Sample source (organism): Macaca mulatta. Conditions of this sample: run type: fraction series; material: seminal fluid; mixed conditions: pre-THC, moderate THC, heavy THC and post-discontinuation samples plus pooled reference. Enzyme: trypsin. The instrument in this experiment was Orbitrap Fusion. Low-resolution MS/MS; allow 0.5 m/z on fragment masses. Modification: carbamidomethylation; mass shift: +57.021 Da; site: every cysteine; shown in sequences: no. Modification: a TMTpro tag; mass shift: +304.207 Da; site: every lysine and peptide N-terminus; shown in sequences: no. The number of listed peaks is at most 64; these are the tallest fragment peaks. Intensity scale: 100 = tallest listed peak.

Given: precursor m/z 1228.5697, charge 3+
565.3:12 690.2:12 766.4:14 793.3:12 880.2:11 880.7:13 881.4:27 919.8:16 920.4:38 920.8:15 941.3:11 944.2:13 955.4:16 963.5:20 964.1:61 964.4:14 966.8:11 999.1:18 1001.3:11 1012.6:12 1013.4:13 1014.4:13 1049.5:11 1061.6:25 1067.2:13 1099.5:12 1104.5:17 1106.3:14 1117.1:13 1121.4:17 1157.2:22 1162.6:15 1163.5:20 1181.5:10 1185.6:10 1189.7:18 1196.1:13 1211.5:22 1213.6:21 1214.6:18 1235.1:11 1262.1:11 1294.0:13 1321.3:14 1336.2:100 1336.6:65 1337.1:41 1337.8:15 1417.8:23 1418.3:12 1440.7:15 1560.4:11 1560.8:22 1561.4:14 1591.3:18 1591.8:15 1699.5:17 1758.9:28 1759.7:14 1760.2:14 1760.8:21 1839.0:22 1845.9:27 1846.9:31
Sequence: FWQDPALCCYLSPGDEQVNCFNINYLR (90%)
PTMs: only the fixed ones; Calculated mass: 3682.6968 Da; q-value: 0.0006; Taxon: Macaca mulatta; Neutral mass: 3682.687 Da
Interpreted peaks: 565.3 [y4], 1099.5 [y8], 1213.6 [y9], 1440.7 [y11], 1839.0 [y15], 920.4 [y15 2+], 1181.5 [y19 2+], 766.4 [b3], 881.4 [b4], 1162.6 [b7], 1758.9 [b11], 1845.9 [b12], 1560.4 [b23 2+], 1214.6 [y9 13C], 1846.9 [b12 13C]